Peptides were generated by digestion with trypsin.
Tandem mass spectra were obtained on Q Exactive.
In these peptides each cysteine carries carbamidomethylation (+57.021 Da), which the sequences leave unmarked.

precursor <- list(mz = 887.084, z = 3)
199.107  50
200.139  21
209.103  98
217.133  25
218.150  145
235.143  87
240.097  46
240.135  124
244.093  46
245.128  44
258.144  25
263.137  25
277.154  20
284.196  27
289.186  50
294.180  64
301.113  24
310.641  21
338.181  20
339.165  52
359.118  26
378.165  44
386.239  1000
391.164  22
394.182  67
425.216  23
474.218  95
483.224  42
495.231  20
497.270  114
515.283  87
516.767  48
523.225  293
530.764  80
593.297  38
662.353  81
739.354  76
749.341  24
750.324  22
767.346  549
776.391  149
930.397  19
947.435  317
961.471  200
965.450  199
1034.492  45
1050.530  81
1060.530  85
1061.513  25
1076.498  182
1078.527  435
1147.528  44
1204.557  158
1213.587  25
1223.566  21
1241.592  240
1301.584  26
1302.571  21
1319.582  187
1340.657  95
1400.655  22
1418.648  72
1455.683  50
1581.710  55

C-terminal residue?
Lysine [K].

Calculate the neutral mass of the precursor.
2658.230 Da, from (m/z − 1.00728) × 3.

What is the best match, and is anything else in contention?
{"HAGQEPFPTIYVDGADGQNFEPAAK": "99%"}

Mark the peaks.
218.150 is y2 | 289.186 is y3 | 386.239 is y4 | 515.283 is y5 | 258.144 is y5^2 | 662.353 is y6 | 776.391 is y7 | 961.471 is y9 | 1076.498 is y10 | 1147.528 is y11 | 1204.557 is y12 | 1319.582 is y13 | 1418.648 is y14 | 1581.710 is y15 | 209.103 is b2 | 394.182 is b4 | 523.225 is b5 | 310.641 is b6^2 | 767.346 is b7 | 965.450 is b9 | 483.224 is b9^2 | 1078.527 is b10 | 1241.592 is b11 | 1340.657 is b12 | 1455.683 is b13 | 200.139 is y2-18 | 497.270 is y5-18 | 1301.584 is y13-18 | 1400.655 is y14-18 | 749.341 is b7-18 | 750.324 is b7-17 | 947.435 is b9-18 | 474.218 is b9-18^2 | 1060.530 is b10-18 | 1061.513 is b10-17 | 530.764 is b10-18^2 | 495.231 is a5 | 739.354 is a7 | 1050.530 is a10 | 199.107 is internal PT | 217.133 is internal PF-28 | 235.143 is internal YV-28 | 240.135 is internal PAA | 244.093 is internal DGA | 245.128 is internal PF | 263.137 is internal YV | 277.154 is internal IY | 301.113 is internal DGQ | 359.118 is internal DGAD | 378.165 is internal YVD

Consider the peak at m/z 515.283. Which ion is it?
At m/z 515.283: y5, corresponding to the last 5 residues (EPAAK), charge 1+.

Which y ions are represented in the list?
y2, y3, y4, y5, y6, y7, y9, y10, y11, y12, y13, y14 and y15.

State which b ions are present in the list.
b2, b4, b5, b6, b7, b9, b10, b11, b12 and b13.

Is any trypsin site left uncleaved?
Zero missed sites.